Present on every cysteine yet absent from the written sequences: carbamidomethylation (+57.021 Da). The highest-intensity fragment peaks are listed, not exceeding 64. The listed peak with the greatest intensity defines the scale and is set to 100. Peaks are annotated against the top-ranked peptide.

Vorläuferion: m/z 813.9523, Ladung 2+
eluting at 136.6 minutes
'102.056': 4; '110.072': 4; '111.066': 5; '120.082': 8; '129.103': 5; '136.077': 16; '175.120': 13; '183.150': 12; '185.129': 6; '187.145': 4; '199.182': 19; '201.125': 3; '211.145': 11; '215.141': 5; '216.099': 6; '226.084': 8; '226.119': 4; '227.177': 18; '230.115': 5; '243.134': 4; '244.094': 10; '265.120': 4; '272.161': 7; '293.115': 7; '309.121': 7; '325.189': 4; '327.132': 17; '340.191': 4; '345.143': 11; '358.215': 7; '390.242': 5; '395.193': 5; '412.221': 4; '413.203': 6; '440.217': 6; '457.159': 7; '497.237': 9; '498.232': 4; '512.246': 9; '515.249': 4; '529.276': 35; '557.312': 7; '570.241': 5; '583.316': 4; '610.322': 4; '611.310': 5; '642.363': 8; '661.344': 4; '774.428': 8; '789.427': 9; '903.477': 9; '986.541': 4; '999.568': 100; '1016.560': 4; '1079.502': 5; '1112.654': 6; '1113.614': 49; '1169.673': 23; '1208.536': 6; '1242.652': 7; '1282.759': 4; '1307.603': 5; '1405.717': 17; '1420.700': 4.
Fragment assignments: 175.12 [y1]; 529.28 [y4]; 642.36 [y5]; 789.43 [y6]; 999.57 [y8]; 1112.65 [y9]; 1169.67 [y10]; 1282.76 [y11]; 244.09 [b2]; 345.14 [b3]; 515.25 [b5]; 512.25 [y4-NH3]; 226.08 [b2-H2O]; 327.13 [b3-H2O]; 440.22 [b4-H2O]; 497.24 [b5-H2O]; 610.32 [b6-H2O]; 611.31 [b6-NH3]; 102.06 [a1]; 216.10 [a2]; 183.15 [int LP-CO]; 187.15 [int TL-CO]; 211.15 [int LP]; 215.14 [int TL]; 226.12 [int PQ]; 272.16 [int TLG]; 358.22 [int PLF]; 120.08 [immonium F]
Proposed sequence: ENTLGLPLFIPQER
Confidence: very high, 99%
Matched intensity: 56%
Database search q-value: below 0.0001
Protein match: Alpha-MPP (MAS2, A0A1D8PN84)
Organism: Candida albicans
Precursor neutral mass: 1625.890 Da
Residues the ladder does not order: E1-N2, P7-L8, P11-E13

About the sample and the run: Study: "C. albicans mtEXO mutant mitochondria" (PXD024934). The sample was taken from Candida albicans. Sample conditions: material: isolated mitochondria; extract: FASP trypsin digest. Protein cleavage by trypsin. The fragmentation method was HCD, and the measurements were made on LTQ Orbitrap Elite.